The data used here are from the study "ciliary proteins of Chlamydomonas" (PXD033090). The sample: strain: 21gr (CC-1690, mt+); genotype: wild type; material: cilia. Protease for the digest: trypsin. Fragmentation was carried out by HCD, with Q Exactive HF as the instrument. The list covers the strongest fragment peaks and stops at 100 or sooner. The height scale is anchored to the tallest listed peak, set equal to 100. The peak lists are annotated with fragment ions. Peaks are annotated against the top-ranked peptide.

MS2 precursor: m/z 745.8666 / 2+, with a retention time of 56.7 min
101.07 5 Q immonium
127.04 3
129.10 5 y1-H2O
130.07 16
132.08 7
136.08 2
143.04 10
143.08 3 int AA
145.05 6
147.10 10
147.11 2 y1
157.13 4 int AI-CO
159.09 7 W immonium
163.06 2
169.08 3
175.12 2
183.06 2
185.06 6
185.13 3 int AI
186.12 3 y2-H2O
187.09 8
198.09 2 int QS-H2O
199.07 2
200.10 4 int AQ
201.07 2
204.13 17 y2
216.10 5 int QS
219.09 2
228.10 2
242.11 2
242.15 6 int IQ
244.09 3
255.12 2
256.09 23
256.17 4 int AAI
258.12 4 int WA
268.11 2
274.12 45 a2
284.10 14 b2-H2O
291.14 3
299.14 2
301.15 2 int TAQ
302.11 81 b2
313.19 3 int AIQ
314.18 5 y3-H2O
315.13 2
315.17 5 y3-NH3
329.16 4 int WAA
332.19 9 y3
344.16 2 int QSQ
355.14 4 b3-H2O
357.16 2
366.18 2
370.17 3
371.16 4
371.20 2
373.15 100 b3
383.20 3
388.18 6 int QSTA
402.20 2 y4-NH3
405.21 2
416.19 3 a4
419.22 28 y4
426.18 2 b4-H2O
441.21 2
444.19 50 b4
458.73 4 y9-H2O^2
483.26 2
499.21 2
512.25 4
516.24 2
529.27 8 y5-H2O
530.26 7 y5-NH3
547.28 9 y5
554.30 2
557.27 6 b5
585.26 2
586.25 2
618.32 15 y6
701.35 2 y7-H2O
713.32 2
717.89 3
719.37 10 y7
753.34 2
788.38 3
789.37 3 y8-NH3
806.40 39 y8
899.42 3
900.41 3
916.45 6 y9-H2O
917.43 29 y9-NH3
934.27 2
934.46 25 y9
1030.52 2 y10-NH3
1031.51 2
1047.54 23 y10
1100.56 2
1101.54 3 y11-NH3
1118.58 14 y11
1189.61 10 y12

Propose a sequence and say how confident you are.
DWAAIQSTAQSQGK 0.99

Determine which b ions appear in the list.
b2, b3, b4 and b5.

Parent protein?
VWFA domain-containing protein (CHLRE_08g364300v5, A0A2K3DGS4), residues 664 to 677.